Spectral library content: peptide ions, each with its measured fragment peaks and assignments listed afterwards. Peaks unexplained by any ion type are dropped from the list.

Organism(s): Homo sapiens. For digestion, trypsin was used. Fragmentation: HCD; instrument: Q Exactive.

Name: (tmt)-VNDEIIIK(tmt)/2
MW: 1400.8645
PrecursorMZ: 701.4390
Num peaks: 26
230.077 5 int. ND
230.170 100 intact tag
301.243 26 a1+
329.238 31 b1+
359.118 12 int. NDE
376.275 57 y1+
443.281 11 b2+
472.203 8 int. NDEI
489.359 43 y2+
558.308 55 b3+
602.443 26 y3+
659.356 8 a4+
687.350 51 b4+
692.433 6 precursor-H2O++
692.928 9 precursor-NH3++
715.526 12 y4+
772.439 11 a5+
800.435 44 b5+
826.561 2 y5-H2O+
844.569 21 y5+
885.521 5 a6+
913.517 36 b6+
959.598 5 y6+
1026.602 15 b7+
1056.606 3 y7-NH3+
1073.638 16 y7+
Certainty: 99%

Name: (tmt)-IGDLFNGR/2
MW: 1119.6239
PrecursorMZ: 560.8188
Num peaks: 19
120.081 38 immonium F
157.108 3 y1-H2O+
158.092 17 y1-NH3+
175.119 28 y1+
215.114 4 y2-NH3+
230.170 90 intact tag
232.140 4 y2+
286.140 7 int. GDL
315.259 22 a1+
329.157 6 y3-NH3+
343.254 32 b1+
400.275 4 b2+
493.252 4 y4+
515.302 100 b3+
606.335 74 y5+
628.387 35 b4+
775.458 7 b5+
778.386 33 y7+
889.493 5 b6+
Certainty: 99%

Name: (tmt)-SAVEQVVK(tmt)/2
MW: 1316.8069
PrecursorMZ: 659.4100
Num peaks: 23
230.170 100 intact tag
258.108 4 int. EQ
289.207 6 a1+
317.201 34 b1+
360.244 20 a2+
376.275 68 y1+
388.238 53 b2+
459.312 20 a3+
475.343 41 y2+
487.305 29 b3+
574.413 21 y3+
616.348 42 b4+
650.405 7 precursor-H2O++
685.440 6 y4-NH3+
702.471 21 y4+
716.411 6 a5+
744.406 76 b5+
815.485 5 a6+
831.514 18 y5+
843.477 54 b6+
930.579 6 y6+
942.542 17 b7+
1001.619 5 y7+
Certainty: 99%